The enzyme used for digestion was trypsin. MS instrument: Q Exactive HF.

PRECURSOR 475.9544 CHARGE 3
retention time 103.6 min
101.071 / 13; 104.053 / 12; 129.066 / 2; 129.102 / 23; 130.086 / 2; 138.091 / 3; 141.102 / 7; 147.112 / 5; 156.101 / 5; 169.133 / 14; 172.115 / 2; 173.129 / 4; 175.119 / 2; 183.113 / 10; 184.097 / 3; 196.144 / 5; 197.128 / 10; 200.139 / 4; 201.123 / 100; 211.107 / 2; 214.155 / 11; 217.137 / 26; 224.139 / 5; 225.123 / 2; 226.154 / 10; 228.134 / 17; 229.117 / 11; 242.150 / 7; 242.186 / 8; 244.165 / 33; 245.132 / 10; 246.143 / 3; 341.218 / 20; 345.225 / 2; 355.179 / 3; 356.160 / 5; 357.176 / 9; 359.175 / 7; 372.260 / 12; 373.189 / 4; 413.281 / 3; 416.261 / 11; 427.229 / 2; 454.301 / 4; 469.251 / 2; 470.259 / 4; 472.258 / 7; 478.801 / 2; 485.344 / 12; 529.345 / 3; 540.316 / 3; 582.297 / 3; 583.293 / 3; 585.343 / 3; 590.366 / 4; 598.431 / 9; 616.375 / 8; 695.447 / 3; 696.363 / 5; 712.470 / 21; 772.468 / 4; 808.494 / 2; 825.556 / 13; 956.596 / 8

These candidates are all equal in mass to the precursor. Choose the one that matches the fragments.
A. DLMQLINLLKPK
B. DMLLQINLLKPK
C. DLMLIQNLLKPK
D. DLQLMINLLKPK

Candidate D: DLQLMINLLKPK.

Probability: 0.99
Peaks accounted for:
- immonium Q, 101.071
- immonium M, 104.053
- y1-18, 129.102
- y1-17, 130.086
- y1, 147.112
- IN-28 internal, 200.139
- a2, 201.123
- b2-18, 211.107
- LM-28 internal, 217.137
- y2-18, 226.154
- IN internal, 228.134
- b2, 229.117
- LK internal, 242.186
- y2, 244.165
- LM internal, 245.132
- INL internal, 341.218
- b3, 357.176
- MIN internal, 359.175
- y3, 372.260
- QLM internal, 373.189
- y7^2+, 413.281
- INLL internal, 454.301
- b4, 470.259
- LMIN internal, 472.258
- y8^2+, 478.801
- y4, 485.344
- b5-18, 583.293
- y5, 598.431
- y6-17, 695.447
- y6, 712.470
- y7, 825.556
- y8, 956.596
Further peaks fit a co-eluting peptide: LGANAILGVSIAVAR (3+, m/z 475.62): y1 175.119, b3 242.150, y3 345.225, y4 416.261, b5 427.229, y5 529.345, b6 540.316, y6 616.375, y8 772.468